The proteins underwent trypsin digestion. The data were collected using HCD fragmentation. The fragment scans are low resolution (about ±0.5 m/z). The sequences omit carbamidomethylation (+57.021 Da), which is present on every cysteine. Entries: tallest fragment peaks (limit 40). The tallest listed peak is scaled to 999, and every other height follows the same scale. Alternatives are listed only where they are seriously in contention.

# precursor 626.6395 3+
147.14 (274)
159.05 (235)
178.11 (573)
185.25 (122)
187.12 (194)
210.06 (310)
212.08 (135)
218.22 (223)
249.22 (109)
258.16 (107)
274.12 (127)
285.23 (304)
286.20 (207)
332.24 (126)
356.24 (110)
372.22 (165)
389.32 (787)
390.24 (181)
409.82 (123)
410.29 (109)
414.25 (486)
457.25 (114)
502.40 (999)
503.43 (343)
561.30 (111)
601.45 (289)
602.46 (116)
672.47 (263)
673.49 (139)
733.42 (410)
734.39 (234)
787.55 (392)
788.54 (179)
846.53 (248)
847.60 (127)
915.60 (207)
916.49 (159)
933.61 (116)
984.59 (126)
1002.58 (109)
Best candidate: FEHFGDLSSADAVLGNAK
Match probability: 99%
Calculated monoisotopic mass: 1876.8955 Da; Error: +0.6 ppm; Explained intensity: 65%; Bond coverage: 13 of 17; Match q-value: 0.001; Order not fixed by the main ion series: F1-H3, G5-D6, S9-A10
Fragment ions: y1 +K (147.14); y2 +A (218.22); y3 +N (332.24); y4 +G (389.32); y5 +L (502.40); y6 +V (601.45); y7 +A (672.47); y8 +D (787.55); b3 +FEH (414.25); b4 +F (561.30); b6 +GD (733.42); b7 +L (846.53); b8 +S (933.61); y4-NH3 (372.22); a2 (249.22); y4 M+1 (390.24); y5 M+1 (503.43); y6 M+1 (602.46); y7 M+1 (673.49); b6 M+1 (734.39); y8 M+1 (788.54); b7 M+1 (847.60)